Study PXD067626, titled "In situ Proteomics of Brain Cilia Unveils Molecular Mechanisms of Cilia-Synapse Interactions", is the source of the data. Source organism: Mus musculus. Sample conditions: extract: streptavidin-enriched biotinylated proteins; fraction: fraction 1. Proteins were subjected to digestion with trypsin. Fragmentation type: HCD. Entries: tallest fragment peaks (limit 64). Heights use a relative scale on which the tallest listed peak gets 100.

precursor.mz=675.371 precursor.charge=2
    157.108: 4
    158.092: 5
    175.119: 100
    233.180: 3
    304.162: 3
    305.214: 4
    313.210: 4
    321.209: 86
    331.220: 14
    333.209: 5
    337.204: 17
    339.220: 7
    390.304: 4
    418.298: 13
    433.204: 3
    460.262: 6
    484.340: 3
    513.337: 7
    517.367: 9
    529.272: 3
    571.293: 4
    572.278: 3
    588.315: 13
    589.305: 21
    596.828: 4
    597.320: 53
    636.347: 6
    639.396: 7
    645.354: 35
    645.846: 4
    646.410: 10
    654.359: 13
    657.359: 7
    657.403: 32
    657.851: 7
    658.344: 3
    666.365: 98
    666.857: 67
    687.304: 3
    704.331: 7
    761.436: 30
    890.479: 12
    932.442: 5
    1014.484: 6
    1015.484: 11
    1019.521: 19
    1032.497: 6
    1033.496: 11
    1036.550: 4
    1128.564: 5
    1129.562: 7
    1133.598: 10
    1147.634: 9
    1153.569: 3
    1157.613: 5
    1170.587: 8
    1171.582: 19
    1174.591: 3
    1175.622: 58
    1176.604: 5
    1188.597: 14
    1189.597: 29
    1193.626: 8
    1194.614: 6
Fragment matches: 175.119 y1, 331.220 y2, 460.262 y3, 589.305 y4, 704.331 y5, 932.442 y7, 418.298 b1, 517.367 b2, 646.410 b3, 761.436 b4, 890.479 b5, 1019.521 b6, 1175.622 b7, 588.315 b7²⁺, 157.108 y1-H2O, 158.092 y1-NH3, 313.210 y2-H2O, 571.293 y4-H2O, 572.278 y4-NH3, 687.304 y5-NH3, 1157.613 b7-H2O, 390.304 a1, 1147.634 a7, 666.365 precursor-H2O²⁺, 666.857 precursor-NH3²⁺, 305.214 intact tag
Sequences that fit:
  (tmtpro)-LVEDEERR, near certain
Modifications: a TMTpro tag on the N-terminus
Calculated monoisotopic mass: 1348.7271 Da
Share of listed intensity explained: 53%
Protein match: Cytoplasmic dynein 1 heavy chain 1 (Dync1h1, Q9JHU4)
Residues the ladder does not order: none